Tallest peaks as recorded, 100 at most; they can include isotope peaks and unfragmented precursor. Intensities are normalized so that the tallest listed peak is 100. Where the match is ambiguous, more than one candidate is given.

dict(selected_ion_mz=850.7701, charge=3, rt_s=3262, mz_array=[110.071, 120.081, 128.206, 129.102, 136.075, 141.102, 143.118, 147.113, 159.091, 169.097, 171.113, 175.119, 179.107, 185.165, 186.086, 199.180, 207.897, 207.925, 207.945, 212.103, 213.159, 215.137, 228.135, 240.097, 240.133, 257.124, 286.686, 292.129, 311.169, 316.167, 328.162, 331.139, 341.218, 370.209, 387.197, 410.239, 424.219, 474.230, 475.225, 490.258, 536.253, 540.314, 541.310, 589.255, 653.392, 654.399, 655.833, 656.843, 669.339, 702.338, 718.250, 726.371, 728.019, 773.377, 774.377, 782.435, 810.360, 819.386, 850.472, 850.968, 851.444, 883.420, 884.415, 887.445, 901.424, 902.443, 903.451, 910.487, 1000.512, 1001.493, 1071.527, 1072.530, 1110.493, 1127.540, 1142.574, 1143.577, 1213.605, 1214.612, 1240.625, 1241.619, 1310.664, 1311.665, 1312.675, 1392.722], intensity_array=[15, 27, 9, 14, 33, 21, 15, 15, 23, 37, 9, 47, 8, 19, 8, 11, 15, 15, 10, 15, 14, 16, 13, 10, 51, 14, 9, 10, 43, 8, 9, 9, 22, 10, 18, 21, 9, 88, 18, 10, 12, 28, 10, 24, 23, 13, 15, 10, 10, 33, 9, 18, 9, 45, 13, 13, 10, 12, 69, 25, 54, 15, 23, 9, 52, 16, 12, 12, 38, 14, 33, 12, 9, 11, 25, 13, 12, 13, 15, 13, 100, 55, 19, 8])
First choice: VIQQALEQC(cam)GLPAAAVQAIDSPDR [0.99]
Modified residues: carbamidomethylation on C9; Error: -0.9 ppm; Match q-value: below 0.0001
Matched peaks:
internal-PA-CO 141.102
internal-GL-CO 143.118
internal-PA 169.097
internal-GL 171.113
y1 175.119
a2 185.165
b2 213.159
internal-VQ 228.135
internal-PAA 240.133
internal-QQ 257.124
internal-PAAA 311.169
internal-QQA 328.162
internal-C(cam)GL 331.139
b3 341.218
internal-IQQ 370.209
y3 387.197
internal-PAAAV 410.239
y4 474.230
b5 540.314
y5 589.255
b6 653.392
b6 isotope 654.399
y13^2 655.833
y6 702.338
y7 773.377
y7 isotope 774.377
b7 782.435
y8-H2O 883.420
y8-NH3 884.415
y8 901.424
b8 910.487
y9 1000.512
y10 1071.527
y10 isotope 1072.530
b10 1127.540
y11 1142.574
y11 isotope 1143.577
y12 1213.605
y12 isotope 1214.612
b11 1240.625
b11 isotope 1241.619
y13 1310.664
y13 isotope 1311.665
y13 2nd isotope 1312.675

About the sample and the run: The sample was digested using trypsin. Acquisition: HCD on Q Exactive.